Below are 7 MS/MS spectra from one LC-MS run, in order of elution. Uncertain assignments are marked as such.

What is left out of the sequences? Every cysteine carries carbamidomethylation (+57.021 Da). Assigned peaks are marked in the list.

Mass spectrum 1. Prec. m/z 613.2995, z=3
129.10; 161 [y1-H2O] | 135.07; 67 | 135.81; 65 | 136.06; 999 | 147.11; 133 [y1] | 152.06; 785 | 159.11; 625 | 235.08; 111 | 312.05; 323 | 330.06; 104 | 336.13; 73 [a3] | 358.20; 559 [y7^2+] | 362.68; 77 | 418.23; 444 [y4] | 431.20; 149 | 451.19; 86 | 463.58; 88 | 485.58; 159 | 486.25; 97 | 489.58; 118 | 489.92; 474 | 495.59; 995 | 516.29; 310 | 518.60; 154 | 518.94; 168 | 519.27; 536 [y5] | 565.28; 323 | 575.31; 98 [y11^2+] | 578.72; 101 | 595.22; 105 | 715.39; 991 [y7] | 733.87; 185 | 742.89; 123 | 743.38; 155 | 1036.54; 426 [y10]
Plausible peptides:
- S(ph)VPSHTLPSHPVTPSSK (prob. 65%)
- SVPS(ph)HTLPSHPVTPSSK (prob. 20%)
- something else (prob. 15%)
The doubt is over which residue is modified.

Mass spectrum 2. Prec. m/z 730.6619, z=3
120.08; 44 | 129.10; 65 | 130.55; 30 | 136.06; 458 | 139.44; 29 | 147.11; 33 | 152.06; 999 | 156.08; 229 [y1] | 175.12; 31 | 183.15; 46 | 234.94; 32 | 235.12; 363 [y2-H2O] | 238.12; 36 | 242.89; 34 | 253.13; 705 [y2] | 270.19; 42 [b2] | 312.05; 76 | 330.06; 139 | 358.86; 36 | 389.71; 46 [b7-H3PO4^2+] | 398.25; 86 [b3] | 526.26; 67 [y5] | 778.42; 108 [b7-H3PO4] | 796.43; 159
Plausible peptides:
- IRQPS(ph)VDLTDDDQTSSVPH (prob. 30%)
- IRQPSVDLT(ph)DDDQTSSVPH (prob. 30%)
- IRQPSVDLTDDDQT(ph)SSVPH (prob. 15%)
- something else (prob. 25%)
The doubt is over which residue is modified.

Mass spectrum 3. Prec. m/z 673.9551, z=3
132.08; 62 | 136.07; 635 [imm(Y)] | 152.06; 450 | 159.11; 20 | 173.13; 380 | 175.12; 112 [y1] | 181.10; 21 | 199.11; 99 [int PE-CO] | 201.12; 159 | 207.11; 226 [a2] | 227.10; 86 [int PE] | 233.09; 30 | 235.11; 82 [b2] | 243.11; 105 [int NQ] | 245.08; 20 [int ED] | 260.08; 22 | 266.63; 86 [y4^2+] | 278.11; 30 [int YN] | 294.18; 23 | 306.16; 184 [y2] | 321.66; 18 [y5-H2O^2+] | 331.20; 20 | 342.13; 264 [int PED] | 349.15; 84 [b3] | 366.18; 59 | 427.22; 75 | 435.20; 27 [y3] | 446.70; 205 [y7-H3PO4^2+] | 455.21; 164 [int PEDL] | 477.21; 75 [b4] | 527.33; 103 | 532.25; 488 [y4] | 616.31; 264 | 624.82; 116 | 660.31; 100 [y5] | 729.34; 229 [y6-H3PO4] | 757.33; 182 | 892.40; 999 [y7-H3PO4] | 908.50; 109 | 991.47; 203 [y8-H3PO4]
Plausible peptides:
- AYNQPEDLVYS(ph)QPEMR (prob. 99%)

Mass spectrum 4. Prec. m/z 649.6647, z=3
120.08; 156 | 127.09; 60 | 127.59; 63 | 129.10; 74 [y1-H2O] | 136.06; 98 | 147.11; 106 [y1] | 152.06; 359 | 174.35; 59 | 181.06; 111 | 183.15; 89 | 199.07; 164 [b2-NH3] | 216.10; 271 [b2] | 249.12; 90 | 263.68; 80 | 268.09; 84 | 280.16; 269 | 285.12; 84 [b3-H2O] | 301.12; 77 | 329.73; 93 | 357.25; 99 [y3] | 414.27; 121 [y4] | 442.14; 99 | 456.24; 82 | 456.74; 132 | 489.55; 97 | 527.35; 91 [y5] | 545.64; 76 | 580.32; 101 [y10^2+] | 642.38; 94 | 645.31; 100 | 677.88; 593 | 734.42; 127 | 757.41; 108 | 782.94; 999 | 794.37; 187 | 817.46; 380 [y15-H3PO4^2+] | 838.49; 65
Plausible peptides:
- SQSPIN(deam)CIRPS(ph)VLGPLK (prob. 80%)
- something else (prob. 20%)

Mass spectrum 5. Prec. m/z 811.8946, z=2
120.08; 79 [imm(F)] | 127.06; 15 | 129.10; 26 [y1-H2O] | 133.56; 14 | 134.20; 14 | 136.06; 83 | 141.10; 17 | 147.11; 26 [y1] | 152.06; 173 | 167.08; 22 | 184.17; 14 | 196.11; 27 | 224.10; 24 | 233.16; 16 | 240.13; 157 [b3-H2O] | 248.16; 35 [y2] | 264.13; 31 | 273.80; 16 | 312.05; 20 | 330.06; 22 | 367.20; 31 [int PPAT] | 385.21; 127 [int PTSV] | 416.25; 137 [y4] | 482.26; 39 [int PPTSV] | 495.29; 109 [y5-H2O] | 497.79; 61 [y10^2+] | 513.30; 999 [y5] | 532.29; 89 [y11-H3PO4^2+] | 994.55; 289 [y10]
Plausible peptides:
- GSLFGS(ph)PPTSVPPATK (prob. 90%)

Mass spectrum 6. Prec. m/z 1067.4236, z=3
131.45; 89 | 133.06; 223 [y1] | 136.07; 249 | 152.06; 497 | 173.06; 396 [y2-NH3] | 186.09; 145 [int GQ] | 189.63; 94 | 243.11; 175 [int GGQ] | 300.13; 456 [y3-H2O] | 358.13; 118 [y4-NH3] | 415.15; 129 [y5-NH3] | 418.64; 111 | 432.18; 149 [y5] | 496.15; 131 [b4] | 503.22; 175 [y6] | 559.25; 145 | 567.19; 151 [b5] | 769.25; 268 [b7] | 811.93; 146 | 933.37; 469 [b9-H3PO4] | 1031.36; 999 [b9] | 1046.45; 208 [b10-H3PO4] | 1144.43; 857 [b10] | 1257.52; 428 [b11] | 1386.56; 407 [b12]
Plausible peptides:
- RGS(ph)DASDFDLLETQSACSDTSESSAAGGQGN (prob. 80%)
- RGSDAS(ph)DFDLLETQSACSDTSESSAAGGQGN (prob. 10%)
The doubt is over which residue is modified.

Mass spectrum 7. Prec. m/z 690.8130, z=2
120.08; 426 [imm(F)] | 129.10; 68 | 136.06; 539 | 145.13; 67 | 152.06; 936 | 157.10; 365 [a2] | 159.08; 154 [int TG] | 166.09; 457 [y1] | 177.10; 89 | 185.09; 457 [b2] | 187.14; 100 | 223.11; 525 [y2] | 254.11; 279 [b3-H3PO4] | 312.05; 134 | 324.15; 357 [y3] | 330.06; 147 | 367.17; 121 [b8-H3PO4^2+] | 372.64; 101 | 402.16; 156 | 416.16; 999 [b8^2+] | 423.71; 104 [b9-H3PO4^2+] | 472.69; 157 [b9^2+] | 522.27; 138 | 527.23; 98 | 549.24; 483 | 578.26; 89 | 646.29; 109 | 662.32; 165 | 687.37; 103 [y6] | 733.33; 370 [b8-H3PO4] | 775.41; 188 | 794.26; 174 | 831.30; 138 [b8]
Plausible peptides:
- SPS(ph)AGDVHILTGF (prob. 75%)
- S(ph)PSAGDVHILTGF (prob. 25%)
The doubt is over which residue is modified.

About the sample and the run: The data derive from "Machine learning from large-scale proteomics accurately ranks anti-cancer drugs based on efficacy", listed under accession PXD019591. Biological source: Homo sapiens. Sample details: material: cancer cell line. The protein sample was treated with trypsin for digestion. Mass spectrometer used: Q Exactive Plus.